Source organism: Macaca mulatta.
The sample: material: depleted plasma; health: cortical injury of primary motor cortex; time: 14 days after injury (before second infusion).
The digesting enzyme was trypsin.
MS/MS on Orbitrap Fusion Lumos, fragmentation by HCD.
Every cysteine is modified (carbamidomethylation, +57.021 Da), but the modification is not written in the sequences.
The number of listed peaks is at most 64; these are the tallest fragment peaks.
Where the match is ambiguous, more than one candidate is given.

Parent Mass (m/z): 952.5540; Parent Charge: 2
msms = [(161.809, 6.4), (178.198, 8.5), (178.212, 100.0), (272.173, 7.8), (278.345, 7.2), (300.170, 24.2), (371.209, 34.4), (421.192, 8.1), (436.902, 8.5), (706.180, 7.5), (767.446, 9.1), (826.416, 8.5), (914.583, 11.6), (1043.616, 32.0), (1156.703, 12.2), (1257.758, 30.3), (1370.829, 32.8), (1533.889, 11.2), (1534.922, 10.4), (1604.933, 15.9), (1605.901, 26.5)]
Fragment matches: y7 at 914.58; y8 at 1043.62; y9 at 1156.70; y10 at 1257.76; y11 at 1370.83; y12 at 1533.89; y12++ at 767.45; y13 at 1604.93; b2 at 300.17; b3 at 371.21; a2 at 272.17
Potential peptides:
- LWAYLTIEQLLEKRK - 99%
PTMs: none
Molecular formula: C90H146N22O23
Theoretical neutral mass: 1903.0931 Da
Bond coverage: 7 of 14
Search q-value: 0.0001
Order not fixed by the main ion series: L1-W2, Q9-K15